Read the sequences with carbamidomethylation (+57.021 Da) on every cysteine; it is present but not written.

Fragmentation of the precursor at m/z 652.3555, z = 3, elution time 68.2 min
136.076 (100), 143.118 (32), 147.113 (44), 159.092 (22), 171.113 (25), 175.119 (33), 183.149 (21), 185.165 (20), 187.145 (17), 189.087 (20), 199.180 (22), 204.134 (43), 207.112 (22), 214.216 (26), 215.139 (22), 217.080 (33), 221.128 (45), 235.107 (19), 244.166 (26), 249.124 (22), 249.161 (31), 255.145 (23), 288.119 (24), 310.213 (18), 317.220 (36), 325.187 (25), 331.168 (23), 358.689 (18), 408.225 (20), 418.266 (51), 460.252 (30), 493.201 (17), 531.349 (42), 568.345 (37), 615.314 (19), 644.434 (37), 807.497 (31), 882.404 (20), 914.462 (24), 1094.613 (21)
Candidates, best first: {"EKKNDFVSEAYLLTLGK": 0.99}
Modifications: none
Elemental formula: C89H143N21O28
Monoisotopic mass: 1954.0411 Da
Explained intensity: 39%
Backbone bonds with an ion: 9 of 16
Protein: CYRIA/CYRIB Rac1 binding domain-containing protein (DPMN_115329, A0A9D4KLQ9)
Taxon: Dreissena polymorpha
Residues whose order the peaks leave open: E1-D5, F6-V7, S8-A10
Peak identities: 136.08 = imm. Y | 418.27 = y4 | 147.11 = y1 | 204.13 = y2 | 531.35 = y5 | 644.43 = y6 | 317.22 = y3 | 807.50 = y7 | 288.12 = internal-SEA | 1094.61 = y10 | 615.31 = b5

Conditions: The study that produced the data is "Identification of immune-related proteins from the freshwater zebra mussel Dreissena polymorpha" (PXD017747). The analysed material came from Dreissena polymorpha. The sample was digested using trypsin. The mass spectrometer was Q Exactive HF.